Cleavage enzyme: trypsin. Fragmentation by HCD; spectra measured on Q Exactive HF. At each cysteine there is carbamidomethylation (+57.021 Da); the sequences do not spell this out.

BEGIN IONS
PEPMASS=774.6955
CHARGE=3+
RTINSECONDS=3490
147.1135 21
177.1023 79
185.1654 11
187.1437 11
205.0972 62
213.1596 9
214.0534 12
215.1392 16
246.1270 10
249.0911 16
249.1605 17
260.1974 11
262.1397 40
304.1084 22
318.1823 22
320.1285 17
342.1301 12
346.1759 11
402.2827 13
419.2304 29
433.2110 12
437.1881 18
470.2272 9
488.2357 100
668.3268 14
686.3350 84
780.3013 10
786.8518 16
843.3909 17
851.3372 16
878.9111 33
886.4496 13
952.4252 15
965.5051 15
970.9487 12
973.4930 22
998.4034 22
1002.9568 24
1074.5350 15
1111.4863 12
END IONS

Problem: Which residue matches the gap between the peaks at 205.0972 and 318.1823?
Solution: The separation is 113.0851, consistent with leucine or isoleucine (L/I) at residue mass 113.0841.

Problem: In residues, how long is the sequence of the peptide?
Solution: Residues: 21.

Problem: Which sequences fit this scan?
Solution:
  GFITM[+15.9949]ALNSCHTSSLPTPEDK (confidence 0.99)

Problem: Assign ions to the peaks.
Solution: 147.1135 y1 | 262.1397 y2 | 488.2357 y4 | 686.3350 y6 | 886.4496 y8 | 973.4930 y9 | 1074.5350 y10 | 786.8518 y14^2+ | 843.3909 y15^2+ | 878.9111 y16^2+ | 952.4252 y17^2+ | 1002.9568 y18^2+ | 205.0972 b2 | 318.1823 b3 | 419.2304 b4 | 1111.4863 b10 | 470.2272 y4-H2O | 668.3268 y6-H2O | 970.9487 y18-CH4SO^2+ | 177.1023 a2 | 187.1437 int IT-CO | 215.1392 int IT | 249.0911 int TM[+15.9949] | 320.1285 int TM[+15.9949]A | 342.1301 int PED | 433.2110 int ITM[+15.9949]A

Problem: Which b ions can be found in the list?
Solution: b2, b3, b4 and b10.

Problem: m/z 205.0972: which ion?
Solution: The peak at m/z 205.0972 is b2: the first 2 residues (GF), charge 1+.

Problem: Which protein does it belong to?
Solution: Prolactin (PRL, P01239), residues 79 to 99; number of other genes with the same peptide: 1.